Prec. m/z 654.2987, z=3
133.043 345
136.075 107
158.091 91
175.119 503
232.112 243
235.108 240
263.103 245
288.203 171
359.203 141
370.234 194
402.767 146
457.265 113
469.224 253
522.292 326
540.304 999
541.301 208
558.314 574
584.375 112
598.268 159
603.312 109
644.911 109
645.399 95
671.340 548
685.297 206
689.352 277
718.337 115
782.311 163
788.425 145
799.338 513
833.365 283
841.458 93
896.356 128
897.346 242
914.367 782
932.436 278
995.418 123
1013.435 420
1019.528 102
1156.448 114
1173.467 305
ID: [Dimethyl]-VLESTMVC[Carbamidomethyl]VDNSEYMR (0.90)
Modifications: dimethylation on the N-terminus and carbamidomethylation on C8
Molecular formula: C81H133N21O29S3
Precursor error: +0.1 ppm
Cleavages seen: 12 of 15
Source protein: 26S proteasome non-ATPase regulatory subunit 4 (Psmd4, O35226)
Residues: 2-17
Measured neutral mass: 1959.874 Da
Stretches of unproven order: V1-E3, Y14-M15
Peak annotations:
* 540.304 = b5-H2O
* 914.367 = y7
* 558.314 = b5
* 671.340 = b6-H2O
* 799.338 = y6
* 175.119 = y1
* 1013.435 = y8
* 133.043 = imm(C(cam))
* 1173.467 = y9
* 689.352 = b6
* 469.224 = y3
* 897.346 = y7-NH3
* 685.297 = y5
* 370.234 = b3
* 782.311 = y6-NH3
* 598.268 = y4
* 788.425 = b7
* 896.356 = y7-H2O
* 995.418 = y8-H2O
* 1156.448 = y9-NH3
* 457.265 = b4
* 136.075 = imm(Y)
* 158.091 = y1-NH3

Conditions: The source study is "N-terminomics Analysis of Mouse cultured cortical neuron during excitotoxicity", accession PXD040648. The biological material was derived from Mus musculus. The sample: strain: C57BL/6; material: primary cortical neurons (embryonic, 7 days in vitro); medium: neurobasal medium with B27; extract: N-terminal peptide enrichment (TAILS); fraction: fraction 1. For digestion, trypsin was used. Data were collected with HCD fragmentation on LTQ Orbitrap.